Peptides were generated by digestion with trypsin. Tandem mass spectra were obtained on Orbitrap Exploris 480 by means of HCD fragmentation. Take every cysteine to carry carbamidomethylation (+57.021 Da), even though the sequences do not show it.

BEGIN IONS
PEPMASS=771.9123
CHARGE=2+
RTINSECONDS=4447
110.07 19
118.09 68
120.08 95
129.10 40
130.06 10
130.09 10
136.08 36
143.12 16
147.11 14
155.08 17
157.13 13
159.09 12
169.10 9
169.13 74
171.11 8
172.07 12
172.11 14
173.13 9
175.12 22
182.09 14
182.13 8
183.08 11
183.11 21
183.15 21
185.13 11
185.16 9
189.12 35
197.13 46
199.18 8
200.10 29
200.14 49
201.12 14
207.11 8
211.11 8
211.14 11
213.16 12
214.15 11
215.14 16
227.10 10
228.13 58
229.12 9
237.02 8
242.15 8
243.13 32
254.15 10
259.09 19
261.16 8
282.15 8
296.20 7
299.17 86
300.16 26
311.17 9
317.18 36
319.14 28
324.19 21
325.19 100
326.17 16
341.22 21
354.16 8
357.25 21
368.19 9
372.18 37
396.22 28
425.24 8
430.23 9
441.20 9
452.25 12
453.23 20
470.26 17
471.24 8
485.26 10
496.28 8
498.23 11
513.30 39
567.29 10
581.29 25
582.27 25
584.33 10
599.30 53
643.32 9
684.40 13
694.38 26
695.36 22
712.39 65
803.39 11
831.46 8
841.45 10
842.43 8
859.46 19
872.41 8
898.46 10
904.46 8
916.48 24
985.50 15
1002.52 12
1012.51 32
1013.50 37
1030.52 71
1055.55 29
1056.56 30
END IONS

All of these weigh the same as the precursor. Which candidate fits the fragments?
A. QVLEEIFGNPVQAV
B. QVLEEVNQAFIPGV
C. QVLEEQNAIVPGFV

The answer is A.

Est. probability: 99%
Explained peaks: 118.09 (y1) | 189.12 (y2) | 317.18 (y3) | 513.30 (y5) | 228.13 (b2) | 341.22 (b3) | 470.26 (b4) | 599.30 (b5) | 712.39 (b6) | 859.46 (b7) | 916.48 (b8) | 1030.52 (b9) | 171.11 (y2-H2O) | 299.17 (y3-H2O) | 300.16 (y3-NH3) | 1055.55 (y10-H2O) | 211.11 (b2-NH3) | 324.19 (b3-NH3) | 452.25 (b4-H2O) | 453.23 (b4-NH3) | 581.29 (b5-H2O) | 582.27 (b5-NH3) | 694.38 (b6-H2O) | 695.36 (b6-NH3) | 841.45 (b7-H2O) | 842.43 (b7-NH3) | 898.46 (b8-H2O) | 1012.51 (b9-H2O) | 1013.50 (b9-NH3) | 200.14 (a2) | 684.40 (a6) | 831.46 (a7) | 1002.52 (a9) | 169.13 (int. PV-CO) | 172.07 (int. GN) | 172.11 (int. QA-CO) | 185.16 (int. VL-CO) | 197.13 (int. PV) | 200.10 (int. QA) | 213.16 (int. VL) | 215.14 (int. LE-CO) | 243.13 (int. LE) | 259.09 (int. EE) | 261.16 (int. IF) | 311.17 (int. NPV) | 319.14 (int. FGN) | 325.19 (int. PVQ) | 354.16 (int. LEE-H2O) | 368.19 (int. GNPV) | 372.18 (int. LEE) | 396.22 (int. PVQA) | 471.24 (int. VLEE) | 485.26 (int. LEEI) | 120.08 (immonium F) | 1056.56 (y10-H2O isotope)